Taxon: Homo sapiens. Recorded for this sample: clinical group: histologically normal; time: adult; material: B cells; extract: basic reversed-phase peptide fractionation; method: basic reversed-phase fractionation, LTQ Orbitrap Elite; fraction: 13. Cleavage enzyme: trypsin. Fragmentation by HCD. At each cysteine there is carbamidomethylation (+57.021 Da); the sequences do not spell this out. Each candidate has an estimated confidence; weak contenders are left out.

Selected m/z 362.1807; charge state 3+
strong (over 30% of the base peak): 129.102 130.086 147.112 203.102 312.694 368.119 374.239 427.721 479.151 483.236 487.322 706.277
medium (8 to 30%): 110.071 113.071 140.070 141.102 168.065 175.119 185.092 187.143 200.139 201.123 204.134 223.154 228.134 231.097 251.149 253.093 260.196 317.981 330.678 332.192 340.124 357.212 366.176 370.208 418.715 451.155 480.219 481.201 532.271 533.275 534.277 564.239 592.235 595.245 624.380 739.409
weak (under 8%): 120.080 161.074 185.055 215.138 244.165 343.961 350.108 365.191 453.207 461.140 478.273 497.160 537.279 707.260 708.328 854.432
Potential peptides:
#1 TEN(+0.98)DHINLK [almost certain]
Modifications: deamidation on N3 | Monoisotopic mass: 1083.5197 Da | Precursor mass error: +0.6 ppm | Cleavages seen: 7 of 8 | Protein's organism: Homo sapiens | Precursor neutral mass: 1083.520 Da | Residues the ladder does not order: T1-E2
Marked peaks: immonium H at 110.071, y1-H2O at 129.102, y1-NH3 at 130.086, y1 at 147.112, internal IN-CO at 200.139, a2 at 203.102, internal HI-CO at 223.154, internal IN at 228.134, b2 at 231.097, y4^2 at 244.165, internal HI at 251.149, internal DH at 253.093, y2 at 260.196, y5^2 at 312.694, y3-NH3 at 357.212, internal HIN at 365.191, internal DHI at 366.176, internal N(+0.98)DH at 368.119, y6^2 at 370.208, y3 at 374.239, y7-H2O^2 at 418.715, y7^2 at 427.721, internal HINL at 478.273, internal DHIN at 480.219, internal N(+0.98)DHI at 481.201, y8-H2O^2 at 483.236, y4 at 487.322, internal EN(+0.98)DH at 497.160, y5 at 624.380, y6 at 739.409, y7 at 854.432